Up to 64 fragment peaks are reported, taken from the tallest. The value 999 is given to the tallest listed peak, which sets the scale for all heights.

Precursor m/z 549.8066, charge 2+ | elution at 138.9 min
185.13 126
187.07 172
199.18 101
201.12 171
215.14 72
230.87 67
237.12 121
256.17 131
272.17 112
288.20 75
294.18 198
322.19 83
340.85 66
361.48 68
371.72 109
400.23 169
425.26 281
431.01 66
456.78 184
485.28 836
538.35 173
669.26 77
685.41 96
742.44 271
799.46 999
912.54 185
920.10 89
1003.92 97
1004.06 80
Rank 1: ADLGGFIHIR
Chance of being right: 0.99
PTMs: none
Chemical formula: C50H79N15O13
Precursor error: +0.4 ppm
Share of listed intensity explained: 51%
Bonds covered: 7 of 9
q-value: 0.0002
Protein: Aminoglycoside phosphotransferase domain-containing protein (CT0831, Q8KE59)
Location: 357-366
Residues whose order the peaks leave open: A1-D2, I9-R10
Ion assignments:
185.13 126 ?
187.07 172 b2
199.18 101 ?
201.12 171 ?
215.14 72 ?
230.87 67 ?
237.12 121 ?
256.17 131 ?
272.17 112 ?
288.20 75 y2
294.18 198 ?
322.19 83 ?
340.85 66 ?
361.48 68 ?
371.72 109 y6++
400.23 169 y7++
425.26 281 y3
431.01 66 ?
456.78 184 y8++
485.28 836 ?
538.35 173 y4
669.26 77 ?
685.41 96 y5
742.44 271 y6
799.46 999 y7
912.54 185 y8
920.10 89 ?
1003.92 97 ?
1004.06 80 ?

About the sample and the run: Derived from Chlorobaculum tepidum TLS. Sample conditions: material: whole cell lysate; time: 40 hours post incubation. Digested with trypsin. Fragmentation method: HCD.